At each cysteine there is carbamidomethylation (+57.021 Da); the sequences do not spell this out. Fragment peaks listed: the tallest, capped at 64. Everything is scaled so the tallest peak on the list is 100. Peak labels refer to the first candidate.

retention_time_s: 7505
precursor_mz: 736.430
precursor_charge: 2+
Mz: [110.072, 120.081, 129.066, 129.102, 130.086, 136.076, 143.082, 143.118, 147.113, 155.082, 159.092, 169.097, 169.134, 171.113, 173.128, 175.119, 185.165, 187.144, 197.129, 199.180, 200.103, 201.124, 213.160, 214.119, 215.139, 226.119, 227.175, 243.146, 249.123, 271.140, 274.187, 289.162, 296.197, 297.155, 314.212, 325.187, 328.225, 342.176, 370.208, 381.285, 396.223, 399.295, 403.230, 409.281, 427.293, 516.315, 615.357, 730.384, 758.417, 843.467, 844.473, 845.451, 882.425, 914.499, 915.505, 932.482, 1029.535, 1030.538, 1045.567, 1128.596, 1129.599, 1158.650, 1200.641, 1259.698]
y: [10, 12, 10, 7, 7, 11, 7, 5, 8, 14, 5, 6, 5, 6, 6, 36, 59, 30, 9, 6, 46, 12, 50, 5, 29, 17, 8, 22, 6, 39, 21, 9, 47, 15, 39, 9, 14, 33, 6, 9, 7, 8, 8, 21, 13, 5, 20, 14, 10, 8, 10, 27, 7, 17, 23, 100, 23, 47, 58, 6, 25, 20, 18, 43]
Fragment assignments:
* 932.482 = y8
* 185.165 = a2
* 1045.567 = y9
* 213.160 = b2
* 296.197 = b3-H2O
* 1259.698 = y11
* 314.212 = b3
* 175.119 = y1
* 187.144 = internal-TL-CO
* 215.139 = internal-TL
* 845.451 = y7
* 409.281 = b4-H2O
* 274.187 = y2
* 1158.650 = y10
* 328.225 = internal-TLL
* 427.293 = b4
* 201.124 = internal-VT
* 758.417 = y6
* 197.129 = internal-TL-H2O
* 403.230 = y3
* 227.175 = internal-LL
* 399.295 = a4
* 173.128 = internal-VT-CO
* 199.180 = internal-LL-CO
* 516.315 = y4
Leading candidate: IVTLLSSNQLEVR - very strong
Mods: none | Matched intensity: 55% | Bond coverage: 10 of 12 | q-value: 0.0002 | Protein's organism: Caenorhabditis elegans | Precursor neutral mass: 1470.845 Da | Residues whose order the peaks leave open: I1-V2, N8-Q9
Probably co-isolated: AGAAAVDAIDNLVNR (2+, m/z 735.39): b2 129.066, b3 200.103, b4 271.140, y2 289.162, b5 342.176, y5 615.357, y6 730.384, y7 843.467, y9 1029.535, y10 1128.596

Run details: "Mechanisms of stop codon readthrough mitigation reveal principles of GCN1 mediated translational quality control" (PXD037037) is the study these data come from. The study's record names Caenorhabditis elegans and Homo sapiens. Peptides were generated by digestion with trypsin. These are HCD spectra acquired on Q Exactive HF.